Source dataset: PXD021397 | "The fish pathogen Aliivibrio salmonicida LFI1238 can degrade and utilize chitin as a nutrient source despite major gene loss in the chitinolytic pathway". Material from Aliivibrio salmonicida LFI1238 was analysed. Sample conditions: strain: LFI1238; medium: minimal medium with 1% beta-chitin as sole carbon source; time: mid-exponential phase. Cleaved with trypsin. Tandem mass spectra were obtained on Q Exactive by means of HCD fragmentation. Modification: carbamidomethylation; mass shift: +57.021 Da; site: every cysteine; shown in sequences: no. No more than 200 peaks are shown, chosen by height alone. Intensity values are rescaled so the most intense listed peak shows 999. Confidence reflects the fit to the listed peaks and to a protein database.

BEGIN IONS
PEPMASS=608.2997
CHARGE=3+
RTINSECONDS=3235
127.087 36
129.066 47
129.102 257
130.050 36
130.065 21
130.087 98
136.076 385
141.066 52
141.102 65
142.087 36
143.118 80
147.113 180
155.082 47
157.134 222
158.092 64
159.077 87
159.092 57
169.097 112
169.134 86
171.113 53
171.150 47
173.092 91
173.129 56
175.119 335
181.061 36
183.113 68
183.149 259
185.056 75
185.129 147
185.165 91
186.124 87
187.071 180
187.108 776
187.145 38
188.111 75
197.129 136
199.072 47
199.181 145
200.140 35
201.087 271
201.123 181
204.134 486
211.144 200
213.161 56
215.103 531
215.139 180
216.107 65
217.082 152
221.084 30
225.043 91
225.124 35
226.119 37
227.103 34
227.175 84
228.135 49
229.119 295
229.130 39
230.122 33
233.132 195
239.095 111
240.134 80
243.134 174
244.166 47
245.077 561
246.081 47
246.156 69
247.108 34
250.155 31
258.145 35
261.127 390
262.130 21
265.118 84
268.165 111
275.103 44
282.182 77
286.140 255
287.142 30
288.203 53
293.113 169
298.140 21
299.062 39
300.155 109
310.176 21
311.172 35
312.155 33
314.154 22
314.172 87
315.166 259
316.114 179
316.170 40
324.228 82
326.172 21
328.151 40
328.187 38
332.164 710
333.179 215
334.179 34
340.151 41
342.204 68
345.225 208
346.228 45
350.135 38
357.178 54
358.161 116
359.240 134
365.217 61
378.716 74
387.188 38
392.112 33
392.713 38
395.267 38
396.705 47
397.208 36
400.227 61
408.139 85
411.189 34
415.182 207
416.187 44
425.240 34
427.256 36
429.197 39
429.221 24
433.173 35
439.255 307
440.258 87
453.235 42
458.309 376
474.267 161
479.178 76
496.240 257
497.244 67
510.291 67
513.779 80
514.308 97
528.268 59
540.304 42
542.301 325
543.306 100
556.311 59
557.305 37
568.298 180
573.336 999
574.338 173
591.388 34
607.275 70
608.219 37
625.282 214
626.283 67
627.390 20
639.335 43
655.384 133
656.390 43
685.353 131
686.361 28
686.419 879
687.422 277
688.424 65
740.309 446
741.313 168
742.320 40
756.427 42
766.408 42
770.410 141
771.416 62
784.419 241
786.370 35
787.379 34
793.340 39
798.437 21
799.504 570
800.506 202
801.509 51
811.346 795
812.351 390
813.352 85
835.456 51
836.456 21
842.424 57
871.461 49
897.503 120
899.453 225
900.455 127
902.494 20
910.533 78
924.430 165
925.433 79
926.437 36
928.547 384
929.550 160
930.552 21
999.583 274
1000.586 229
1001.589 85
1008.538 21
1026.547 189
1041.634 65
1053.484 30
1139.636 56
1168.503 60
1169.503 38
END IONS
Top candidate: M[Oxidation]IAPILDEIADEYEGK (prob. 99%)
Cleavages seen: 14 of 15; Protein match: Thioredoxin (trxA, B6EPA5); Location: 38-53; Residues the ladder does not order: M1-I2
Assignments: 147.113 y1 | 204.134 y2 | 333.179 y3 | 496.240 y4 | 625.282 y5 | 740.309 y6 | 811.346 y7 | 924.430 y8 | 1168.503 y10 | 261.127 b2 | 332.164 b3 | 429.221 b4 | 542.301 b5 | 655.384 b6 | 770.410 b7 | 899.453 b8 | 129.102 y1-H2O | 130.087 y1-NH3 | 186.124 y2-H2O | 187.108 y2-NH3 | 315.166 y3-H2O | 793.340 y7-H2O | 197.129 b2-CH4SO | 268.165 b3-CH4SO | 314.154 b3-H2O | 365.217 b4-CH4SO | 591.388 b6-CH4SO | 835.456 b8-CH4SO | 233.132 a2 | 514.308 a5 | 627.390 a6 | 871.461 a8 | 282.182 int(IAP) | 314.172 int(EIA) | 316.114 int(ADE) | 324.228 int(PIL) | 340.151 int(LDE-H2O) | 342.204 int(ILD) | 350.135 int(YEG) | 358.161 int(LDE) | 395.267 int(IAPI) | 408.139 int(DEY) | 429.197 int(DEIA) | 439.255 int(PILD) | 479.178 int(ADEY) | 568.298 int(PILDE) | 136.076 immonium Y | 188.111 y2-NH3 iso1 | 262.130 b2 iso1 | 316.170 y3-H2O iso1 | 334.179 y3 iso1 | 440.258 int(PILD) iso1 | 497.244 y4 iso1 | 543.306 b5 iso1 | 626.283 y5 iso1 | 656.390 b6 iso1 | 741.313 y6 iso1 | 742.320 y6 iso2 | 771.416 b7 iso1 | 812.351 y7 iso1 | 813.352 y7 iso2 | 836.456 b8-CH4SO iso1 | 900.455 b8 iso1 | 925.433 y8 iso1 | 926.437 y8 iso2 | 1169.503 y10 iso1
Probable second peptide in the scan: LADKQEVLELIDVIAR (3+), giving 175.119 y1 | 185.129 b2 | 246.156 y2 | 300.155 b3 | 359.240 y3 | 458.309 y4 | 556.311 b5 | 573.336 y5 | 685.353 b6 | 686.419 y6 | 784.419 b7 | 799.504 y7 | 897.503 b8 | 928.547 y8 | 1026.547 b9 | 1041.634 y9 | 1139.636 b10